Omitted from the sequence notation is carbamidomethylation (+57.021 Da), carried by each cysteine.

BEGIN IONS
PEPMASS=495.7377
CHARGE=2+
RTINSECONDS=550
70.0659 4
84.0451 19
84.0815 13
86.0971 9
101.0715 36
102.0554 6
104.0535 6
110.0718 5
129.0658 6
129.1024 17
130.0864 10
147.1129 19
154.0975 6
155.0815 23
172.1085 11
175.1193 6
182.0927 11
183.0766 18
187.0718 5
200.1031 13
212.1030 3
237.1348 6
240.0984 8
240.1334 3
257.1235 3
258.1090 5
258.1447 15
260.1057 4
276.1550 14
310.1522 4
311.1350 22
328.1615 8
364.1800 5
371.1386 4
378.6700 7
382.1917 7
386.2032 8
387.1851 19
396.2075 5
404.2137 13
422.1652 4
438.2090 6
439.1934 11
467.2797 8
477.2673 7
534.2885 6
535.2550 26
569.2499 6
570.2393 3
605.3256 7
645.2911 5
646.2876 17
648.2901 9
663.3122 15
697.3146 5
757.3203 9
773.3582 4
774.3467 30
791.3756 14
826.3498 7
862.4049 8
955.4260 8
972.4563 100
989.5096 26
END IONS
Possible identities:
1. QAQQMQEK (prob. 99%)
Molecular formula: C39H67N13O15S
Precursor error: +0.8 ppm
Explained intensity: 61%
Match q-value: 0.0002
Observed mass: 989.461 Da
Fragment ions:
- 84.0451: imm. E-H2O
- 84.0815: imm. K-NH3
- 101.0715: a1
- 102.0554: imm. E
- 104.0535: imm. M
- 129.1024: y1-H2O
- 130.0864: y1-NH3
- 147.1129: y1
- 172.1085: a2
- 182.0927: b2-H2O
- 183.0766: b2-NH3
- 200.1031: b2
- 240.0984: int(QE-H2O)
- 257.1235: int(QQ)
- 258.1090: int(QE)
- 258.1447: y2-H2O
- 260.1057: int(QM)
- 276.1550: y2
- 310.1522: b3-H2O
- 311.1350: b3-NH3
- 328.1615: b3
- 386.2032: y3-H2O
- 387.1851: y3-NH3
- 404.2137: y3
- 438.2090: b4-H2O
- 439.1934: b4-NH3
- 535.2550: y4
- 569.2499: b5-H2O
- 570.2393: b5-NH3
- 646.2876: y5-NH3
- 663.3122: y5
- 697.3146: b6-H2O
- 773.3582: y6-H2O
- 774.3467: y6-NH3
- 791.3756: y6
- 826.3498: b7-H2O
- 862.4049: y7

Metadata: The sample was digested using trypsin. Recorded on Q Exactive Plus.